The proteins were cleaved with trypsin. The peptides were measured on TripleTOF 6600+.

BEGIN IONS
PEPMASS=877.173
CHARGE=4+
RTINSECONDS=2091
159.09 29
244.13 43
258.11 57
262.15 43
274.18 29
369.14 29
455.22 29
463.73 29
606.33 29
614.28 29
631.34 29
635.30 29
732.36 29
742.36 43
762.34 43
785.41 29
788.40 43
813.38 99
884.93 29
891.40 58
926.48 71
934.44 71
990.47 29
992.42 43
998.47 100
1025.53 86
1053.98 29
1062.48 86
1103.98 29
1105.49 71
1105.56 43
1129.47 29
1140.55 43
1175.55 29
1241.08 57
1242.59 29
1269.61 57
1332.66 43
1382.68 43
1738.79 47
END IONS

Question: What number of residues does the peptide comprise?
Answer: A total of 30 residues.

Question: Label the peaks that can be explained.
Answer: internal-DK 244.13, y2 262.15, b3-H2O 369.14, b8-NH3++ 455.22, b8++ 463.73, b5 614.28, b11++ 635.30, b6 742.36, y6 762.34, y14++ 788.40, b7 813.38, b8 926.48, y16++ 934.44, y8 992.42, y17++ 998.47, b9 1025.53, y18-NH3++ 1053.98, y18++ 1062.48, y9 1105.49, b10 1140.55, y21++ 1241.08, b11 1269.61, y11 1332.66, b12 1382.68, y15 1738.79

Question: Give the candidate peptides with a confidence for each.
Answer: DRDNLQALVDELQQEYGADKVITEEQNESR 0.99

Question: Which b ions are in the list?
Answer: b5, b6, b7, b8, b9, b10, b11 and b12.

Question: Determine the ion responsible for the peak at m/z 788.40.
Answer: The signal at m/z 788.40 is annotated y14++: the last 14 residues (GADKVITEEQNESR), charge 2+.

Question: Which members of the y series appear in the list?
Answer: y2, y6, y8, y9, y11, y14, y15, y16, y17, y18 and y21.

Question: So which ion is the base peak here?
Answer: m/z 998.47: y17++, the last 17 residues (QEYGADKVITEEQNESR), charge 2+.